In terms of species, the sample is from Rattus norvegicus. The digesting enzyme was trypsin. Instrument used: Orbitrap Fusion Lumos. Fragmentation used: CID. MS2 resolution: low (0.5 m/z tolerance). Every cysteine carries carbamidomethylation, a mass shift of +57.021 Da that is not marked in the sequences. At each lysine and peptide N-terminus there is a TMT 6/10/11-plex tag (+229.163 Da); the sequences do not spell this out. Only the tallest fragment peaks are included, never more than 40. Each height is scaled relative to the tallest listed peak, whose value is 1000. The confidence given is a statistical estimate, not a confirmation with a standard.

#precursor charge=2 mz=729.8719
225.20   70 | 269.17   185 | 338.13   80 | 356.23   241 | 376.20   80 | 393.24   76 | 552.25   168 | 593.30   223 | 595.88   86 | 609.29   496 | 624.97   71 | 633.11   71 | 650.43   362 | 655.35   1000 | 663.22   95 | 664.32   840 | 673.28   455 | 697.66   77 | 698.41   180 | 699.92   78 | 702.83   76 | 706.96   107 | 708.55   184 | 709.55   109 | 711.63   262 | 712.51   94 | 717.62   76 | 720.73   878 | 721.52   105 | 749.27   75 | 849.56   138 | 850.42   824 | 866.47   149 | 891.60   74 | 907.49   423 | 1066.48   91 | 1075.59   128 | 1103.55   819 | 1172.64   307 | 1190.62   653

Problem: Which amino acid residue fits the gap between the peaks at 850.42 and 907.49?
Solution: The gap comes to 57.07. The residue that fits is glycine (G), residue mass 57.02.

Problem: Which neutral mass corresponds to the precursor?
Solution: Take the m/z, subtract 1.00728, multiply what remains by 2, and you get 1457.729 Da.

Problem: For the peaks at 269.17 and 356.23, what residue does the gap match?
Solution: The difference is 87.06, which corresponds to serine (S), residue mass 87.03.

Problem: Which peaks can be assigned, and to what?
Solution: y2 +HL = 269.17; y3 +S = 356.23; y5 +PV = 552.25; y6 +G = 609.29; y9 +AGE = 866.47; y11 +AE = 1066.48; b1 +Y = 393.24; b3 +AE = 593.30; b4 +A = 664.32; b6 +GE = 850.42; b7 +G = 907.49; b9 +PV = 1103.55; b10 +S = 1190.62; y3-18 = 338.13; b10-18 = 1172.64; a9 = 1075.59; precursor-18^2+ = 720.73

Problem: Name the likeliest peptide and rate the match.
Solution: YAEAGEGPVSHL - 99%

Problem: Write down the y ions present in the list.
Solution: y2, y3, y5, y6, y9 and y11.

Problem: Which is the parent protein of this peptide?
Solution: Microsomal triglyceride transfer protein large subunit (Mttp, D4A1W8), residues 492 to 503.